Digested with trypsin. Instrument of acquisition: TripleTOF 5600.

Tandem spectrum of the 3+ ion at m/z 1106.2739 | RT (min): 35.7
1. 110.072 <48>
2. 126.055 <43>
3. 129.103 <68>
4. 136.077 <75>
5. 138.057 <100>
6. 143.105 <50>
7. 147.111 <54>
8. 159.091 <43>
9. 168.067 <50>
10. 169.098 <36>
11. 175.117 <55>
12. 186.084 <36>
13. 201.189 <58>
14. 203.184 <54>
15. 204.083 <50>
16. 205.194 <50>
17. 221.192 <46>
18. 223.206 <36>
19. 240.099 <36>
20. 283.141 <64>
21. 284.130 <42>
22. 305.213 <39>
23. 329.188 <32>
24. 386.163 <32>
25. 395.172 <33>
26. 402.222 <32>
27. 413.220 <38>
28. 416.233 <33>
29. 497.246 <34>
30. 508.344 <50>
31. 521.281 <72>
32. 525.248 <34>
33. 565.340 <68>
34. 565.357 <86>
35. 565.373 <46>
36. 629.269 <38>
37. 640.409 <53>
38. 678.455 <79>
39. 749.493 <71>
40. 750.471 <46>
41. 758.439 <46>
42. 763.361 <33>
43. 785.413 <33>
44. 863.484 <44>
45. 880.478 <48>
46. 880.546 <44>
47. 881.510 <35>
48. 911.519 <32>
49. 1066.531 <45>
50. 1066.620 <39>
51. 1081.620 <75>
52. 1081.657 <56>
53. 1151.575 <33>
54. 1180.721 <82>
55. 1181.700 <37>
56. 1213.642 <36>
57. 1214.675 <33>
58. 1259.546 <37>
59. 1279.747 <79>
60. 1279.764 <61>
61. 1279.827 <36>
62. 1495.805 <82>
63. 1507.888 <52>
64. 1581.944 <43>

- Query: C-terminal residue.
  K = lysine.

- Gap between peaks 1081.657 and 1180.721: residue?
  Here the gap is 99.064, a match for valine (V) with its residue mass of 99.068.

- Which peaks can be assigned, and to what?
  508.344: y2 | 565.357: y3 | 678.455: y4 | 749.493: y5 | 880.546: y6 | 1066.620: y7 | 1495.805: y11 | 521.281: b2 | 1081.657: b4 | 1180.721: b5 | 1279.764: b6 | 640.409: b6++ | 1507.888: b8 | 911.519: b11++ | 863.484: y6-NH3 | 283.141: internal PAN | 159.091: imm. W | 305.213: cleaved tag

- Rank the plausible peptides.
    (itraq8)-TDK(itraq8)QVVVEGQEPANFWMALGGK(itraq8), high

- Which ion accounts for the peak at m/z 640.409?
  m/z 640.409 corresponds to b6++, i.e. the first 6 residues (TDKQVV), charge 2+.